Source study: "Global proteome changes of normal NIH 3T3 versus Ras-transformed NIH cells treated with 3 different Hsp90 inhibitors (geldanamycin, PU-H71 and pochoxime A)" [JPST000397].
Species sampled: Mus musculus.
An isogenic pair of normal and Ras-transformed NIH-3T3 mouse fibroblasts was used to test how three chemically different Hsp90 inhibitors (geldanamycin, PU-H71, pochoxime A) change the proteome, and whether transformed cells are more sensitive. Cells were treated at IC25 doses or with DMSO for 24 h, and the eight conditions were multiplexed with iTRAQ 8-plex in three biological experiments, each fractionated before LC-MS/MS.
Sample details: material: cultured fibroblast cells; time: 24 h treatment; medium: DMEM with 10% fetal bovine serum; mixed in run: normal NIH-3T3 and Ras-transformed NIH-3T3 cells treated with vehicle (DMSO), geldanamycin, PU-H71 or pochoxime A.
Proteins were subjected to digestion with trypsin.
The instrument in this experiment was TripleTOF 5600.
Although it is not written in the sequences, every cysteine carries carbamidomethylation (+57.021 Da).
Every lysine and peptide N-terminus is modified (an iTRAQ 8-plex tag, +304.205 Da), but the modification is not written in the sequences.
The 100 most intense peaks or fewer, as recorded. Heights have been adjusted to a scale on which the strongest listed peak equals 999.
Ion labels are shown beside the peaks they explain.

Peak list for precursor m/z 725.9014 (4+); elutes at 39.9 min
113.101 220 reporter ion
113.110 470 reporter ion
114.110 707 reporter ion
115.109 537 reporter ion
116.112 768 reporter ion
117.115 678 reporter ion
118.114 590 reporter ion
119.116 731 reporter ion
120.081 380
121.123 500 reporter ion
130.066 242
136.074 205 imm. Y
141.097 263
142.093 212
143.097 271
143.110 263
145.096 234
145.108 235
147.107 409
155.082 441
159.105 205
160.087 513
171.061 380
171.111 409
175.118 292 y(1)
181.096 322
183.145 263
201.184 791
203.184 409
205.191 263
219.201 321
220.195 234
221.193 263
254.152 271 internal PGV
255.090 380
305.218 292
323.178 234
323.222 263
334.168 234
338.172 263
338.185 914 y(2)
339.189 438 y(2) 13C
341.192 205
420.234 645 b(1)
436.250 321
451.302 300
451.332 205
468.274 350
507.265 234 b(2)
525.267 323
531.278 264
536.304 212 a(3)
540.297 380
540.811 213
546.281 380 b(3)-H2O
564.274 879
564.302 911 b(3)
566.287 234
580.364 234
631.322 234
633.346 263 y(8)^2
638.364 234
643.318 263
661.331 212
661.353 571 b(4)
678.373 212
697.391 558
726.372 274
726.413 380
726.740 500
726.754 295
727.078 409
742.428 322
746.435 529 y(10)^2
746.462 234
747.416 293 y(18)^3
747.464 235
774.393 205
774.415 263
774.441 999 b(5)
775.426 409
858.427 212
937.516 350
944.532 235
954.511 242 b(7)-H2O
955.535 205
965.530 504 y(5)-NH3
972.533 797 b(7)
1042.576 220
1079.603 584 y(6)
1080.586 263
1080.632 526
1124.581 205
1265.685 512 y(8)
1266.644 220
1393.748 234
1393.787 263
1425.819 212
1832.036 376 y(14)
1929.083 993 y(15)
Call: DSGPLPTPPGVSLLGEPPKDYR
Estimated confidence: 99%
Explained intensity: 43%
Observed mass: 2899.576 Da
Order not fixed by the main ion series: P6-T7, P9-S12, G15-E16, P17-D20